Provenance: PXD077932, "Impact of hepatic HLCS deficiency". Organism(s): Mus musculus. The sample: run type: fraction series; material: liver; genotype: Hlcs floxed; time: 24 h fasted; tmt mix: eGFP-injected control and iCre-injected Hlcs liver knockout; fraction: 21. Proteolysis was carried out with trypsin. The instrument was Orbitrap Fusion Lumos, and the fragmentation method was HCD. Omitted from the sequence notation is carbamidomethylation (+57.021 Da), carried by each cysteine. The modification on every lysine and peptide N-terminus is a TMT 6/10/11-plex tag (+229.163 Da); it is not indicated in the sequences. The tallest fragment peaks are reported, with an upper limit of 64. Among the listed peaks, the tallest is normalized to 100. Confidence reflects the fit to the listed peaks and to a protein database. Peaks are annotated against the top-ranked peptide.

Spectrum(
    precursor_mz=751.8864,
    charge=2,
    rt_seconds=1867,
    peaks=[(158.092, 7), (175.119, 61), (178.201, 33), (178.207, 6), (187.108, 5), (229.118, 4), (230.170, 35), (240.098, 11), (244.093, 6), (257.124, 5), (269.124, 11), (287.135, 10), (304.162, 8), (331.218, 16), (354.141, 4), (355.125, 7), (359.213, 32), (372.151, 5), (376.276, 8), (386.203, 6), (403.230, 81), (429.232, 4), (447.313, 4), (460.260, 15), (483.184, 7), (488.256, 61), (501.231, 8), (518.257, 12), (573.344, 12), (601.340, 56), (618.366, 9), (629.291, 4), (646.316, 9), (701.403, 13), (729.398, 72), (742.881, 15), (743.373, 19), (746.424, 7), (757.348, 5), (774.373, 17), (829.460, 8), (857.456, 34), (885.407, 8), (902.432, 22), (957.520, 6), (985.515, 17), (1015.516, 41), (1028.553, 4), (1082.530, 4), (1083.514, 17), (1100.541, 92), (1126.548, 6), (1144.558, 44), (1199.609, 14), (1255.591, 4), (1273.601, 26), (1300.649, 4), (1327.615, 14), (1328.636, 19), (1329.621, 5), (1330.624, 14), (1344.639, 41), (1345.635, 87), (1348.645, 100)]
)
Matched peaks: 158.092 -> y1-NH3 | 175.119 -> y1 | 229.118 -> int(VE) | 230.170 -> whole tag | 244.093 -> int(QD) | 257.124 -> int(QQ) | 287.135 -> y2-NH3 | 304.162 -> y2 | 331.218 -> a1 | 359.213 -> b1 | 372.151 -> int(QQD) | 386.203 -> y3-NH3 | 403.230 -> y3 | 460.260 -> a2 | 488.256 -> b2 | 501.231 -> y4-NH3 | 518.257 -> y4 | 573.344 -> a3 | 601.340 -> b3 | 629.291 -> y5-NH3 | 646.316 -> y5 | 701.403 -> a4 | 729.398 -> b4 | 742.881 -> p-H2O++ | 743.373 -> p-NH3++ | 757.348 -> y6-NH3 | 774.373 -> y6 | 829.460 -> a5 | 857.456 -> b5 | 885.407 -> y7-NH3 | 902.432 -> y7 | 957.520 -> a6 | 985.515 -> b6 | 1015.516 -> y8 | 1082.530 -> b7-H2O | 1083.514 -> b7-NH3 | 1100.541 -> b7 | 1126.548 -> y9-H2O | 1144.558 -> y9 | 1199.609 -> b8
Potential peptides:
#1 EELQQQDVER - high
PTMs: only the fixed ones
Formula: C59[13C]4H104N17[15N]O24
Explained intensity: 68%
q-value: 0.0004
Measured neutral mass: 1501.758 Da